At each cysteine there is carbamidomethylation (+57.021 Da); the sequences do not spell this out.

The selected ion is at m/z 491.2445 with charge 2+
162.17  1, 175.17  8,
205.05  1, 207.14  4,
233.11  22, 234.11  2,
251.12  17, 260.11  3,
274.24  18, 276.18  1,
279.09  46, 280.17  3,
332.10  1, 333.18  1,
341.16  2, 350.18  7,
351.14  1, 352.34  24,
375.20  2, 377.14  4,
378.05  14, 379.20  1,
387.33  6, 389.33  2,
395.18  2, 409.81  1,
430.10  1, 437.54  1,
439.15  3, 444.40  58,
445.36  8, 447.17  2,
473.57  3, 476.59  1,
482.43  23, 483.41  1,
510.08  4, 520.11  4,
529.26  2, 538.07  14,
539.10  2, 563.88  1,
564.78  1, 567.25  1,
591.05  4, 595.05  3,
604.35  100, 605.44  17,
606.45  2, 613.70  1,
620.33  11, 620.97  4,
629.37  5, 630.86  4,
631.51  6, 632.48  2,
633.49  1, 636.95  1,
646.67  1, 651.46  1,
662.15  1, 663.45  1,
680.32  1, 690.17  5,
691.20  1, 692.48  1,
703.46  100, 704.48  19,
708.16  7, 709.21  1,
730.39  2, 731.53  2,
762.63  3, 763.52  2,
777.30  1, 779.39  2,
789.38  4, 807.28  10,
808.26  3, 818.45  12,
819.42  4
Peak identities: y1 +R at 175.17, y2 +V at 274.24, y3 +I at 387.33, y4 +G at 444.40, y5 +C at 604.35, y6 +V at 703.46, y6++ at 352.34, y7 +D at 818.45, b2 +YD at 279.09, b3 +V at 378.05, b4 +C at 538.07, b7 +GIV at 807.28, b4-H2O at 520.11, b7-H2O at 789.38, a2 at 251.12, a3 at 350.18, parent-H2O++ at 482.43, b3 M+1 at 379.20, y4 M+1 at 445.36, b4 M+1 at 539.10, y5 M+1 at 605.44, y6 M+1 at 704.48, b7 M+1 at 808.26, y7 M+1 at 819.42
Matches:
* YDVCGIVR (99%)
Mods: only the fixed ones; Molecular formula: C42H68N12O13S; Precursor error: -0.5 ppm; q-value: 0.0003; Taxon: Oryza sativa; Order taken from the database: none

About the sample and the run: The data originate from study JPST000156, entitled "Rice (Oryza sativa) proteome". This sample is of Oryza sativa origin. Enzyme used for proteolysis: trypsin. Measured on LTQ Orbitrap. Low-resolution MS/MS; allow 0.5 m/z on fragment masses.